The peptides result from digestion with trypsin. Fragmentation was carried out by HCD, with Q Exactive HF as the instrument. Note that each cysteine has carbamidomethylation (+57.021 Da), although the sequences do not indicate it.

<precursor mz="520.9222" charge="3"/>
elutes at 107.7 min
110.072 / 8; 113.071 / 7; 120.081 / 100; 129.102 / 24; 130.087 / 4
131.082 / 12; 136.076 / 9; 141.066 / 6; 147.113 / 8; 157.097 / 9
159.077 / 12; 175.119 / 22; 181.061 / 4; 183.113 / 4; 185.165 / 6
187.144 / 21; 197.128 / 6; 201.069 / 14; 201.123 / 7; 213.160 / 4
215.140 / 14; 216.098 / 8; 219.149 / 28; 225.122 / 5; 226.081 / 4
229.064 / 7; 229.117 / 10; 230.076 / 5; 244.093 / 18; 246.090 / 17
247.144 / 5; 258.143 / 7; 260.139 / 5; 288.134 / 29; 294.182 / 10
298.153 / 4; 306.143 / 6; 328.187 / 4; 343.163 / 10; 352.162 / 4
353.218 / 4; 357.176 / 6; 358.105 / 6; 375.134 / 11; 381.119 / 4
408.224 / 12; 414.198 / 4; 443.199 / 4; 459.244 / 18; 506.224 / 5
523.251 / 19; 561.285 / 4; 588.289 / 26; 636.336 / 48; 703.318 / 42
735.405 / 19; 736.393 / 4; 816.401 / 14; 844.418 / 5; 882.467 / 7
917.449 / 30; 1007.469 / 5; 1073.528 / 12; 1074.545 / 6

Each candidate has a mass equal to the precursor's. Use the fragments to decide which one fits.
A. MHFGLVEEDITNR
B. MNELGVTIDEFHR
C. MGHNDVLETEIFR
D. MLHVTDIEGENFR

Candidate B: MNELGVTIDEFHR. Number of matched b and y ions: 1 for A, 10 for B, 2 for C and 1 for D.

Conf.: secure
Fragment assignments:
110.072  immonium H
120.081  immonium F
129.102  int GV-CO
157.097  int GV
175.119  y1+
183.113  int VT-H2O
187.144  int TI-CO
197.128  int TI-H2O
201.123  int VT
215.140  int TI
216.098  int NE-CO
226.081  int NE-H2O
229.064  b2-NH3+
229.117  int ID
244.093  int NE
246.090  b2+
258.143  int GVT
352.162  y5++
357.176  int NEL
358.105  b3-NH3+
375.134  b3+
414.198  int NELG
459.244  y3+
588.289  y4+
703.318  y5+
816.401  y6+
917.449  y7+
1073.528  y9+
Probable co-eluting peptide: GTFVLDNFK/2 at m/z 520.78, with y1+ 147.113, b2+ 159.077, y2+ 294.182, b3+ 306.143, y3+ 408.224, y4+ 523.251, y5+ 636.336, y6+ 735.405